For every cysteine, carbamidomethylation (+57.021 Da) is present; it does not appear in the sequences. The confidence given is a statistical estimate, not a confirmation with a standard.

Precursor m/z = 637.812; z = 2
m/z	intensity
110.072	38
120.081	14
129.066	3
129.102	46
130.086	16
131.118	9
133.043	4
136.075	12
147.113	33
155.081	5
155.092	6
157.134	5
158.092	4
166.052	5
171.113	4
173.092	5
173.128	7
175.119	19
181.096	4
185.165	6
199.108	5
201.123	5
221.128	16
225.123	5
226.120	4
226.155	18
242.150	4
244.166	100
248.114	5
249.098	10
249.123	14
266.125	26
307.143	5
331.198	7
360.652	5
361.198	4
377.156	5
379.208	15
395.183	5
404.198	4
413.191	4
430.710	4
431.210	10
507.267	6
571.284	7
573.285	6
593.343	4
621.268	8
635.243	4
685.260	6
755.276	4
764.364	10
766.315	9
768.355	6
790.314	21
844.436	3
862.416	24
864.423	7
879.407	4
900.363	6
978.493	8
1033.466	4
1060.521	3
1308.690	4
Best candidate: IQHQFFDDPK, probability 99%
Mods: none
Elemental formula: C59H83N15O17
Calculated mass: 1273.6091 Da
Explained intensity: 46%
Backbone bonds with an ion: 5 of 9
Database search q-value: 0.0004
Annotation: 244.166 y2, 129.102 y1-H2O, 110.072 immonium H, 147.113 y1, 226.155 y2-H2O, 130.086 y1-NH3, 379.208 b3, 120.081 immonium F, 768.355 y6, 507.267 b4, 225.123 b2-NH3, 242.150 b2, 1033.466 y8, 361.198 b3-H2O, 413.191 HQF internal

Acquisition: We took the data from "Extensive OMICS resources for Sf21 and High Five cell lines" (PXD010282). Species listed for the study: Spodoptera frugiperda and Trichoplusia ni. The digesting enzyme was trypsin. Fragment m/z values are singly charged equivalents where a charge could be assigned, and as recorded otherwise.